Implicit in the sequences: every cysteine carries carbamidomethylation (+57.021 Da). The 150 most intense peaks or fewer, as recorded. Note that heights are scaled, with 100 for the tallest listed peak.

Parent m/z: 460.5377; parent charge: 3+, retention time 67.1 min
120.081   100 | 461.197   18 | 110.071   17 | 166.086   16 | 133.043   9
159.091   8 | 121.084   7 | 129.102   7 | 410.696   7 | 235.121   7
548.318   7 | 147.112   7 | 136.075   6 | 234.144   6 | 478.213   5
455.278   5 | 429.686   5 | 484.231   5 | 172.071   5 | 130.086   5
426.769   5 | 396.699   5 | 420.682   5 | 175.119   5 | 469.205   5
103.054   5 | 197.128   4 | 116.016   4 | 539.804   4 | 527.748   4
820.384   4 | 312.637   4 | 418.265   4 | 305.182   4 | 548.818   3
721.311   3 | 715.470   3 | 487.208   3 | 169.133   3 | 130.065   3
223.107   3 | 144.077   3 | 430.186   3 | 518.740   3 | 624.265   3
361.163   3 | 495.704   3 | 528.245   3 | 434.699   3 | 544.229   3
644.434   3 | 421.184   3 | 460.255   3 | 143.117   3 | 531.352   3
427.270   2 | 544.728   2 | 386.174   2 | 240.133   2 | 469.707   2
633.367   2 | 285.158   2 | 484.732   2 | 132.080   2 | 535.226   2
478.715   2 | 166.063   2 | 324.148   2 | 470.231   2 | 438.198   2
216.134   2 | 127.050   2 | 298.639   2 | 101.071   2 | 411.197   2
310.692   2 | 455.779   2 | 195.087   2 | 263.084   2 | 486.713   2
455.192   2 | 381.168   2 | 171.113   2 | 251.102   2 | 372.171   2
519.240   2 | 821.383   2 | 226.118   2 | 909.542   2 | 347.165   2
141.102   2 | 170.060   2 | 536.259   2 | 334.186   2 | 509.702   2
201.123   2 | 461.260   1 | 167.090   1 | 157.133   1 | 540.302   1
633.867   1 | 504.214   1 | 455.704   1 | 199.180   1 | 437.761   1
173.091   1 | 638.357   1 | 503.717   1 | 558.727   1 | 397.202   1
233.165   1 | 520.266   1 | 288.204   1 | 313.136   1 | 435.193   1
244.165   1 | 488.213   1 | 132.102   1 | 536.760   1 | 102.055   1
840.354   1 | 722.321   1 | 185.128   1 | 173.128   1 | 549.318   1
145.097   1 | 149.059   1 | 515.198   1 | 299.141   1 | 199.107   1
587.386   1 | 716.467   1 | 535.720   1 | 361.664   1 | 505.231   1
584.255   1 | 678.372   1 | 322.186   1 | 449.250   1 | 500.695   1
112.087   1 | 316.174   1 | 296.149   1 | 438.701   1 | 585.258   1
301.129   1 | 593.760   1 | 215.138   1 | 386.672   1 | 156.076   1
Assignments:
- Imm-F, 120.081
- Imm-H, 110.071
- y1, 166.086
- Imm-C(cam), 133.043
- Imm-W, 159.091
- Imm-F isotope, 121.084
- b6++, 410.696
- Imm-Y, 136.075
- b7++, 484.231
- b2, 197.128
- b8++, 527.748
- b6, 820.384
- int(HWY), 487.208
- a2, 169.133
- b8-H2O++, 518.740
- int(HWYH), 624.265
- b8++ isotope, 528.245
- b7++ isotope, 484.732
- int(YHFS), 535.226
- b6++ isotope, 411.197
- b8-H2O++ isotope, 519.240
- b6 isotope, 821.383
- b3, 334.186
- y1 isotope, 167.090
- b4, 520.266
- int(HWY) isotope, 488.213
- int(PHWY), 584.255
- b3-H2O, 316.174
- int(YH), 301.129
What it could be:
1. VPHWYHFSCF, 0.80
Neutral mass: 1378.591 Da

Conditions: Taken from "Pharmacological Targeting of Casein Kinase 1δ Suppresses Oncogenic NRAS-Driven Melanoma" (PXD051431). Taxonomy: Homo sapiens. Enzymatic digestion was performed using trypsin. Instrument = Q Exactive; fragmentation = HCD.